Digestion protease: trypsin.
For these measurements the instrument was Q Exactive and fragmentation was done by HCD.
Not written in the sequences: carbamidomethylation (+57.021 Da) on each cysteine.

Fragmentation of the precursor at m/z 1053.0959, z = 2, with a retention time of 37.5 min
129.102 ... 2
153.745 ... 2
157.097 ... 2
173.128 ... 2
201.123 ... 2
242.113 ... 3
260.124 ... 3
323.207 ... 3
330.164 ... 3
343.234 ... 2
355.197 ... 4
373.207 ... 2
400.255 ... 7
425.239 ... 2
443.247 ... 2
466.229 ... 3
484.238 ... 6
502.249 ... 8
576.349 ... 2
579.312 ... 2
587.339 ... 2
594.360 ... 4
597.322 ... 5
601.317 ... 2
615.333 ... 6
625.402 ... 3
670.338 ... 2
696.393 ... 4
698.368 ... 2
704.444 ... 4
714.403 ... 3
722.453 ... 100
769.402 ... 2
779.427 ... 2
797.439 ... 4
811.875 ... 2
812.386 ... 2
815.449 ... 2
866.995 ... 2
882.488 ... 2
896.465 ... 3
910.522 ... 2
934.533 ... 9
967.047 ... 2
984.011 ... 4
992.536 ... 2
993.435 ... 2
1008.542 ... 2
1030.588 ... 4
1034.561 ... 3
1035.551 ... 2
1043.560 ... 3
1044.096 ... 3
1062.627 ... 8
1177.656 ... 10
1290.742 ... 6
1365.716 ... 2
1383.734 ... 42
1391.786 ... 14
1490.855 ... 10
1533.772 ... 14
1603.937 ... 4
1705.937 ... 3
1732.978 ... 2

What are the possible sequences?
TASIEIVTLDKPDPPKGPVK
Confidence: 0.99
Not ruled out: none

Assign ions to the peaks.
ion	m/z
y1-H2O	129.102
int(SI-CO)	173.128
int(SI)	201.123
b3-H2O	242.113
b3	260.124
int(PPK)	323.207
int(SIE)	330.164
y3	343.234
b4-H2O	355.197
b4	373.207
y4	400.255
int(SIEI)	443.247
b5-H2O	484.238
b5	502.249
int(PPKGPV)	576.349
a6	587.339
b6-H2O	597.322
b6	615.333
y6	625.402
y13 2+	696.393
b7	714.403
y7	722.453
b8-H2O	797.439
b8	815.449
y16 2+	866.995
b9-H2O	910.522
y9	934.533
y18 2+	967.047
b10	1043.560
parent-H2O 2+	1044.096
y10	1062.627
y11	1177.656
y12	1290.742
b13-H2O	1365.716
b13	1383.734
y13	1391.786
y14	1490.855
y15	1603.937
b16	1705.937
y16	1732.978